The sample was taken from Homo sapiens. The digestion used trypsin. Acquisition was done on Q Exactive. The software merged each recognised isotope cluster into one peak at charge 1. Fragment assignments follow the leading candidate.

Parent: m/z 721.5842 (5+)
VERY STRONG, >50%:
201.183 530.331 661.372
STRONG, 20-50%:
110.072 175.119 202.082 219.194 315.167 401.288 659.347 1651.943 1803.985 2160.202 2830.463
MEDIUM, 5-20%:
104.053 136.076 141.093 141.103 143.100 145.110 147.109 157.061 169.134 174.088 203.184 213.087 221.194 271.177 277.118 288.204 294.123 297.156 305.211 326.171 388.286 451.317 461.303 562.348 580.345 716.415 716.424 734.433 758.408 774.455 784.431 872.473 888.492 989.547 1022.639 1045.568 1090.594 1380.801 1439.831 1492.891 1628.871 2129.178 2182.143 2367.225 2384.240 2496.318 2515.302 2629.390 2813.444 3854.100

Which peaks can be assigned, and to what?
104.053: Imm-M
110.072: Imm-H
136.076: Imm-Y
174.088: a2
175.119: y1
202.082: b2
271.177: y2-NH3
277.118: internal-FE
288.204: y2
297.156: b3-H2O
305.211: tag ion
315.167: b3
401.288: y3
530.331: y4
661.372: y5
774.455: y6
888.492: y7
989.547: y8
1045.568: b12++
1090.594: y9
2496.318: b16-H2O
2813.444: b19-NH3
2830.463: b19

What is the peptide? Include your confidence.
NSLFEYQK(itraq8)NNK(itraq8)DSHSLTTNIMEILR
Probability correct: 99%

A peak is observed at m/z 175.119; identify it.
You are looking at y1 at m/z 175.119, which corresponds to the last residue (R), charge 1+.

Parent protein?
Fibrinogen alpha chain (FGA, P02671), residues 90 to 114.